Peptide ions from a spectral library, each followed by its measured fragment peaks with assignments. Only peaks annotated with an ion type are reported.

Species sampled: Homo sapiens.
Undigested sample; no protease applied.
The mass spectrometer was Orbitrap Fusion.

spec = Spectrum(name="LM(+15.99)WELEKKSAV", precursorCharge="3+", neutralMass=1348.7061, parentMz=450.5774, msms=[(1349.714, 100, "parent"), (1089.596, 12, "y9"), (1236.632, 8, "y10"), (774.474, 3, "y7"), (1172.633, 3, "y10-CH4SO"), (159.091, 2, "immonium W"), (532.346, 2, "y5"), (197.128, 1, "b2-CH4SO"), (261.126, 1, "b2"), (903.518, 1, "y8"), (404.251, 1, "y4"), (258.144, 1, "y3-H2O")])
Confidence: 0.99